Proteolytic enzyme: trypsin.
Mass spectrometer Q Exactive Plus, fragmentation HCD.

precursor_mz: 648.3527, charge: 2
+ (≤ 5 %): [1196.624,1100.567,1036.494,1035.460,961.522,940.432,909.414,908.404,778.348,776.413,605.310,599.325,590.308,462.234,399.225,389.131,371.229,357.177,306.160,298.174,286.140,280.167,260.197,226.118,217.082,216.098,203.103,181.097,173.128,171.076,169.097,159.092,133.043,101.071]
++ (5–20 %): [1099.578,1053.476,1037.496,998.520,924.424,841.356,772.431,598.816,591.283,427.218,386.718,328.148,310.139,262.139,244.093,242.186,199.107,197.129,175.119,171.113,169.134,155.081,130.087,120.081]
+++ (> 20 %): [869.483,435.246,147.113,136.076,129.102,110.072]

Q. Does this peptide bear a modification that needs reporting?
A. The answer is no.

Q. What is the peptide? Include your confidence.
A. VPTEPPATSVAAR [99%]

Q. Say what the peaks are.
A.
mz,ion
169.13,a2
175.12,y1
197.13,b2
280.17,b3-18
298.17,b3
310.14,int. PTE-18
328.15,int. PTE
357.18,int. PATS
386.72,y8(2+)
399.23,a4
427.22,b4
435.25,y9(2+)
590.31,y12-17(2+)
598.82,y12(2+)
772.43,y8
869.48,y9
998.52,y10
1099.58,y11
1196.62,y12

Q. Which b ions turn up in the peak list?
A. b2, b3 and b4.

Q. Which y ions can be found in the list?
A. y1, y8, y9, y10, y11 and y12.